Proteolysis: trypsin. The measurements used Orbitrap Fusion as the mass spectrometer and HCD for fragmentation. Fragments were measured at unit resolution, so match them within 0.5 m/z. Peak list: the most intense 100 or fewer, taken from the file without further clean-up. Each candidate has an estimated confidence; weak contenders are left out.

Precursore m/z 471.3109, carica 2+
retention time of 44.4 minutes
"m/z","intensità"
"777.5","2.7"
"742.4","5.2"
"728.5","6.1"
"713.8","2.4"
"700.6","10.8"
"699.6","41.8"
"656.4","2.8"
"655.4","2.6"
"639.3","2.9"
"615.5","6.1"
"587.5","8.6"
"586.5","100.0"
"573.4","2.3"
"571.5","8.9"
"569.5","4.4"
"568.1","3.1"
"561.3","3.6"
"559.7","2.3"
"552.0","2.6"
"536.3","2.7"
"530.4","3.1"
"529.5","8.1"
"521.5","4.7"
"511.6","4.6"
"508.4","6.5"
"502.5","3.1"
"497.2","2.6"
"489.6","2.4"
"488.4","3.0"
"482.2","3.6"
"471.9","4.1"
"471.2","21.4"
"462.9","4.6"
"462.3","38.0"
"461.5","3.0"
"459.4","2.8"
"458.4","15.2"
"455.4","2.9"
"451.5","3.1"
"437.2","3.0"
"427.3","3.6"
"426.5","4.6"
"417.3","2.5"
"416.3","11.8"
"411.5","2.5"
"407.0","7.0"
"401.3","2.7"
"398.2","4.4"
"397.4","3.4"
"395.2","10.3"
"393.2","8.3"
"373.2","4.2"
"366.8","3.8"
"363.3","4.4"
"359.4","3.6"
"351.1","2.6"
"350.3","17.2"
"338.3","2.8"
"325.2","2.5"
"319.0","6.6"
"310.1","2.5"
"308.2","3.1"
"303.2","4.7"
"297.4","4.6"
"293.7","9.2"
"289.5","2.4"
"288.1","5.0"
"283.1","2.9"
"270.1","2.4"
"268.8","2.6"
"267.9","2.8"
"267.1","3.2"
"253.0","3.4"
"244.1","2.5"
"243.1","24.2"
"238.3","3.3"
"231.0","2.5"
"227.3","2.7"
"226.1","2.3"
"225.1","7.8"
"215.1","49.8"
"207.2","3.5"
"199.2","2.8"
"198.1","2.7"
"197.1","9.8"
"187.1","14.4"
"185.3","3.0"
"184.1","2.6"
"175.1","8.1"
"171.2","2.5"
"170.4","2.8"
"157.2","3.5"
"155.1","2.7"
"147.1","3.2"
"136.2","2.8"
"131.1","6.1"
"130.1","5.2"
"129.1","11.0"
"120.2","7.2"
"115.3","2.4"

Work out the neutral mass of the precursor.
That works out to 940.607 Da: (m/z − 1.00728) × 2.

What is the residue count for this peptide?
8 residues in total.

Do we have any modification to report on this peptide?
No modification to report.

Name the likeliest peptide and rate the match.
1. ELIGLLRK	99%

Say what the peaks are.
129.1 = y1-H2O+ | 215.1 = a2+ | 243.1 = b2+ | 293.7 = y5++ | 338.3 = b3-H2O+ | 350.3 = y6++ | 395.2 = b4-H2O+ | 416.3 = y3+ | 417.3 = y3+ isotope | 462.3 = parent-H2O++ | 508.4 = b5-H2O+ | 529.5 = y4+ | 530.4 = y4+ isotope | 586.5 = y5+ | 587.5 = y5+ isotope | 699.6 = y6+ | 700.6 = y6+ isotope

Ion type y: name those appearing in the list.
y3, y4, y5 and y6.

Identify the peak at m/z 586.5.
m/z: 586.5 | Ion: y5+ | Description: the last 5 residues (GLLRK), charge 1+

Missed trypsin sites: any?
After R7; 1 in total.